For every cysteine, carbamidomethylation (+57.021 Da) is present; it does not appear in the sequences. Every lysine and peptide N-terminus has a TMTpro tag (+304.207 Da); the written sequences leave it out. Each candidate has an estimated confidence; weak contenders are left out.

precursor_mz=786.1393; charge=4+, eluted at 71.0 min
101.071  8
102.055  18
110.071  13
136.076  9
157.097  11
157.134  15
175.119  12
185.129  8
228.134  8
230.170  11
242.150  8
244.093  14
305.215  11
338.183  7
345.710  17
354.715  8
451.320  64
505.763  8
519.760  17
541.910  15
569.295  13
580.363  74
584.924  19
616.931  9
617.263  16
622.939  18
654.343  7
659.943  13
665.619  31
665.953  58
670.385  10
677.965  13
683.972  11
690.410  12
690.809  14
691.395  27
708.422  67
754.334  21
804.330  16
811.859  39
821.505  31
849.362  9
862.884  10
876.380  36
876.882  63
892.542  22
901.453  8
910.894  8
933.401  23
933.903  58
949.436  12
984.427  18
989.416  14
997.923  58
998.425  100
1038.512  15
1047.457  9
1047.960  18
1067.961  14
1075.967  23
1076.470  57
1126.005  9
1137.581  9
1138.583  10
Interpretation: HIDCAHVY[Phospho]QNENEVGVAIQEK
Confidence: 99%
Chemical formula: C120[13C]14H212N33[15N]4O45PS; Precursor mass error: +1.1 ppm; Intensity explained: 76%; Bonds covered: 16 of 20; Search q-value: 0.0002; Protein: Aldo-keto reductase family 1 member B1 (AKR1B1, P15121); Residues: 42-62; Precursor neutral mass: 3140.528 Da; Order not shown by the fragments: H1-D3, C4-A5, Q9-N10
Fragment matches: {"101.071": "immonium Q", "102.055": "immonium E", "110.071": "immonium H", "136.076": "immonium Y", "157.097": "int VG", "157.134": "int AI-CO", "185.129": "int AI", "228.134": "int GVA", "242.150": "int IQ", "244.093": "int NE", "305.215": "cleaved tag", "345.710": "y3-H2O^2", "354.715": "y3^2", "451.320": "y1", "519.760": "b6^2", "569.295": "b7^2", "580.363": "y2", "665.619": "b13^3", "665.953": "b13^3+i", "670.385": "b3", "690.410": "y3-H2O", "690.809": "b8^2", "691.395": "y3-NH3", "708.422": "y3", "811.859": "b10^2", "821.505": "y4", "876.380": "b11^2", "876.882": "b11^2+i", "892.542": "y5", "901.453": "b5", "933.401": "b12^2", "989.416": "b13-NH3^2", "997.923": "b13^2", "998.425": "b13^2+i", "1038.512": "b6", "1047.457": "b14^2", "1047.960": "b14^2+i", "1075.967": "b15^2", "1076.470": "b15^2+i", "1137.581": "b7", "1138.583": "b7+i"}

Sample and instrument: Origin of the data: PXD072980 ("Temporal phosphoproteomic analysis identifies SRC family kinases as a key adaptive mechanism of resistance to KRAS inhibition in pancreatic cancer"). Derived from Homo sapiens. Recorded for this sample: material: pancreatic cancer cells. Protease: trypsin. Fragmentation: HCD; instrument: Orbitrap Exploris 480.